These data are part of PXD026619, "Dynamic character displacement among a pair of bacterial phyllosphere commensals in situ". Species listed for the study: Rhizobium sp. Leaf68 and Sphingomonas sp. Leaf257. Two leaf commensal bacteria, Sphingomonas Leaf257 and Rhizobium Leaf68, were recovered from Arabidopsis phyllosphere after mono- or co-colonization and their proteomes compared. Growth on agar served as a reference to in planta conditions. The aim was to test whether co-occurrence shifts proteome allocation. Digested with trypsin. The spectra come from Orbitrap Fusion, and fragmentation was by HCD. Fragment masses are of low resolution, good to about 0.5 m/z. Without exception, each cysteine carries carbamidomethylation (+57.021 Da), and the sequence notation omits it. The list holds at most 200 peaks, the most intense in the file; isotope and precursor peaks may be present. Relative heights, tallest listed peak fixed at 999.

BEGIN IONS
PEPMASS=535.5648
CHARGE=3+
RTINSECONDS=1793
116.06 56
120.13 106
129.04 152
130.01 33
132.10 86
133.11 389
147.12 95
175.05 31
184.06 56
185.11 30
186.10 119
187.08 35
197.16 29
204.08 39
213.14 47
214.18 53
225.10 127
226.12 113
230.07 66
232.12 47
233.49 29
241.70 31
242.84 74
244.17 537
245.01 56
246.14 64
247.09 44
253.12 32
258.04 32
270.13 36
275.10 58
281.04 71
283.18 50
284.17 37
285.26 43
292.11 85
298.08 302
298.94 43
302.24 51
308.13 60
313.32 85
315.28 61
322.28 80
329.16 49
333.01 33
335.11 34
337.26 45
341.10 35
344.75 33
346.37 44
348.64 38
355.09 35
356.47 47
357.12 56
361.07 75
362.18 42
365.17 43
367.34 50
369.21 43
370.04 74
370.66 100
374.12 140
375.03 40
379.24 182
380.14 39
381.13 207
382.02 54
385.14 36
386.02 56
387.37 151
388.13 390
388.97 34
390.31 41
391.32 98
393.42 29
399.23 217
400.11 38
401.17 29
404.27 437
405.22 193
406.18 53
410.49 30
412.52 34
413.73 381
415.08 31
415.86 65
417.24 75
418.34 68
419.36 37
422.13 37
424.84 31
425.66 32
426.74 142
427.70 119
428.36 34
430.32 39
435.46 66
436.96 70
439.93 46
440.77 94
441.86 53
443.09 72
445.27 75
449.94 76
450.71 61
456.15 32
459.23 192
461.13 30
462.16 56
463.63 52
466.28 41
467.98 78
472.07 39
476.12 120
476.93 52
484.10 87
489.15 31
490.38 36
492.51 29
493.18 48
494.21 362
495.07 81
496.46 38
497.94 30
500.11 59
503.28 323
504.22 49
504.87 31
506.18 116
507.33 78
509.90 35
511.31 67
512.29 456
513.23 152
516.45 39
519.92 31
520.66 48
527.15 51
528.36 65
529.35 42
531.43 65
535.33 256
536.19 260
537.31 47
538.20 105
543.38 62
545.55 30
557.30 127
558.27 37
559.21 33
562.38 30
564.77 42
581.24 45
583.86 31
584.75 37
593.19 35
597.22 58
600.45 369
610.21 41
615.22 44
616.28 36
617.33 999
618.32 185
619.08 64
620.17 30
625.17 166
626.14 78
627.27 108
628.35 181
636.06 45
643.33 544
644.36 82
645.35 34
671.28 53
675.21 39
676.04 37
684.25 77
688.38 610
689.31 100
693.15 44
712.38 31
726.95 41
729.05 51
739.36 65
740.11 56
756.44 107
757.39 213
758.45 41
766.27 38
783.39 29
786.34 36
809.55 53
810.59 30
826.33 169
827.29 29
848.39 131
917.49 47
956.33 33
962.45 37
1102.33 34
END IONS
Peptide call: CHTIMNCANVCPK
Confidence: very high
Close rivals: -
Mods: only the fixed ones | Monoisotopic mass: 1603.6728 Da | Matched intensity: 38% | Bonds covered: 11 of 12 | Precursor neutral mass: 1603.673 Da | Order taken from the database: C1-H2
Peak labels: 147.12 = y1 | 244.17 = y2 | 404.27 = y3 | 503.28 = y4 | 617.33 = y5 | 688.38 = y6 | 848.39 = y7 | 962.45 = y8 | 298.08 = b2 | 399.23 = b3 | 512.29 = b4 | 643.33 = b5 | 322.28 = b5++ | 757.39 = b6 | 379.24 = b6++ | 459.23 = b7++ | 381.13 = b3-H2O | 133.11 = a1 | 494.21 = b4-H2O or b8++ | 382.02 = b3-H2O isotope | 400.11 = b3 isotope | 504.22 = y4 isotope | 513.23 = b4 isotope | 618.32 = y5 isotope | 644.36 = b5 isotope | 689.31 = y6 isotope | 758.45 = b6 isotope